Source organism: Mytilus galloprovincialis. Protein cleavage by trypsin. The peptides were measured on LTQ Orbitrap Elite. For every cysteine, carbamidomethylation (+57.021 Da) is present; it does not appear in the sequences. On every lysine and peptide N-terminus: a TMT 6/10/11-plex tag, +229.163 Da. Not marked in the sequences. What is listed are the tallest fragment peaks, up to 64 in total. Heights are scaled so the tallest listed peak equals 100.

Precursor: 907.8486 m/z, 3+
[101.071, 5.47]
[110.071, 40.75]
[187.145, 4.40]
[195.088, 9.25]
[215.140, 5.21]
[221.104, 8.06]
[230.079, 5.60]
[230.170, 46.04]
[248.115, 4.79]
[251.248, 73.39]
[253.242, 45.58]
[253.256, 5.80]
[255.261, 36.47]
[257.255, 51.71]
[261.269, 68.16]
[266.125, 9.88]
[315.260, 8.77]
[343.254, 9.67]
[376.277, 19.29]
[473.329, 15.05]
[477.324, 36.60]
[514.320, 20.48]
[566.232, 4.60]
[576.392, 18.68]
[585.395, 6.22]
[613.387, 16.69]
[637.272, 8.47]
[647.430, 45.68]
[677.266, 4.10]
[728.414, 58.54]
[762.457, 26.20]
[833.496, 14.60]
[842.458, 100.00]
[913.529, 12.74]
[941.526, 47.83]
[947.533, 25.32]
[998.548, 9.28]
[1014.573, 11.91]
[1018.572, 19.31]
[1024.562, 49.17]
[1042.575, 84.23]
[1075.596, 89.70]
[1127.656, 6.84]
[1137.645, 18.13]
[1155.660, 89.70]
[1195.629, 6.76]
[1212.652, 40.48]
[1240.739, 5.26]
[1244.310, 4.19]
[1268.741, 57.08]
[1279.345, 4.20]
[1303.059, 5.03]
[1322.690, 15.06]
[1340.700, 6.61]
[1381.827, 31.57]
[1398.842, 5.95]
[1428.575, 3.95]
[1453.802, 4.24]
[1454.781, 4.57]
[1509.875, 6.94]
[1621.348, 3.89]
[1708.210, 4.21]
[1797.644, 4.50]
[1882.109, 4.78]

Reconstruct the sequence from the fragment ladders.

The 3+ precursor ion, m/z 907.8486, has neutral mass 2720.524 Da.

y series from the C-terminal end, starting value H2O + H+ (19.018):
y1 376.277: +357.259 = K(+229.16)
y2 477.324: +101.047 = T
y3 576.392: +99.068 = V
y4 647.430: +71.038 = A
y5 762.457: +115.027 = D
y6 833.496: +71.039 = A
y7 947.533: +114.037 = N
y8 1018.572: +71.039 = A
y9 1075.596: +57.024 = G
y10 1212.652: +137.056 = H
y12 1453.802: +241.150 = a gap that fits L/I + Q (order open)
Taking the last y ion from MH+ leaves 1267.73 = a gap that this step does not resolve

Series: b; read from: N-terminus; start: a proton (1.007):
b1 343.254: +342.247 = L/I with the terminal +229.16
b3 514.320: +171.066 = a gap that fits G + N (order open)
b4 613.387: +99.067 = V
b5 728.414: +115.027 = D
b6 842.458: +114.044 = N
b7 941.526: +99.068 = V
b8 1042.575: +101.049 = T
b9 1155.660: +113.085 = L/I
b10 1268.741: +113.081 = L/I
b11 1381.827: +113.086 = L/I
b12 1509.875: +128.048 = Q

The steps fix L[171.066 Da]VDNVTLLLQHGANADAVTK, where a mass stands for residues that they leave open. Any L could be I.

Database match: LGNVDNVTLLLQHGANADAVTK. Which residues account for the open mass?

The gap of 171.066 is GN, calculated 171.064.
Peptide mass: 2720.523 Da (calculated).

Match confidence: confident, 99%
Fragment assignments:
101.071: immonium Q
110.071: immonium H
187.145: TL-CO internal
195.088: HG internal
215.140: TL internal
230.079: DN internal
230.170: cleaved tag
266.125: QH internal
315.260: a(1)
343.254: b(1)
376.277: y(1)
477.324: y(2)
514.320: b(3)
576.392: y(3)
585.395: a(4)
613.387: b(4)
647.430: y(4)
728.414: b(5)
762.457: y(5)
833.496: y(6)
842.458: b(6)
913.529: a(7)
941.526: b(7)
947.533: y(7)
1014.573: a(8)
1018.572: y(8)
1024.562: b(8)-H2O
1042.575: b(8)
1075.596: y(9)
1127.656: a(9)
1137.645: b(9)-H2O
1155.660: b(9)
1195.629: y(10)-NH3
1212.652: y(10)
1240.739: a(10)
1268.741: b(10)
1381.827: b(11)
1453.802: y(12)
1509.875: b(12)